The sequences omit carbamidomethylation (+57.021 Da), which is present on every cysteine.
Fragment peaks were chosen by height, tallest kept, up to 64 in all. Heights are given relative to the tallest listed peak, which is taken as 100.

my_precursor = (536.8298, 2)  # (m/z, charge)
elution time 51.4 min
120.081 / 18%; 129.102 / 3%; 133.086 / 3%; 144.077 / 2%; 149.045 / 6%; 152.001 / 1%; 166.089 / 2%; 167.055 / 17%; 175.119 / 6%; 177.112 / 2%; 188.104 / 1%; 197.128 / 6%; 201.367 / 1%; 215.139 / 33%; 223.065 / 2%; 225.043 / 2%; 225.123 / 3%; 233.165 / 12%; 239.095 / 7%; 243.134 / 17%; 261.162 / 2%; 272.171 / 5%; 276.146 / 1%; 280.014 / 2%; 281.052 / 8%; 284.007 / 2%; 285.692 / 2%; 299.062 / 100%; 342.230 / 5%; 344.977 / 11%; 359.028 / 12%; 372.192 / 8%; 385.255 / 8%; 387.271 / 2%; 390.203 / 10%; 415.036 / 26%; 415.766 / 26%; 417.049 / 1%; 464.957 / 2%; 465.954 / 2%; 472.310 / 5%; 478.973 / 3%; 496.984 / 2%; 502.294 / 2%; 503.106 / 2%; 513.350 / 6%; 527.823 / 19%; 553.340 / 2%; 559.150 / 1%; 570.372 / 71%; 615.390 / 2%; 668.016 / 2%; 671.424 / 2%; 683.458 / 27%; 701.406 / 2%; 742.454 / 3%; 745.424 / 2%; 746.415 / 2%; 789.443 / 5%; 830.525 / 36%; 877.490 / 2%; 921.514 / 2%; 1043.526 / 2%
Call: EIFIGKLPR - high
Modified residues: none
Mass error: +0.9 ppm
Source protein: APOBEC1 complementation factor (A1CF, Q9NQ94)
Position in protein: 57-65
Protein's organism: Homo sapiens
Measured neutral mass: 1071.645 Da
Order taken from the database: none
Annotated peaks: 120.081 -> immonium F; 175.119 -> y1; 215.139 -> a2; 225.123 -> b2-H2O; 233.165 -> int(IF-CO); 243.134 -> b2; 261.162 -> int(IF); 272.171 -> y2; 285.692 -> y5^2+; 342.230 -> y6^2+; 372.192 -> b3-H2O; 385.255 -> y3; 390.203 -> b3; 415.766 -> y7^2+; 472.310 -> y8^2+; 513.350 -> y4; 527.823 -> p-H2O^2+; 553.340 -> y5-NH3; 570.372 -> y5; 683.458 -> y6; 830.525 -> y7

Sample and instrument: Sample organism: Homo sapiens. MS2 fragmentation method: HCD.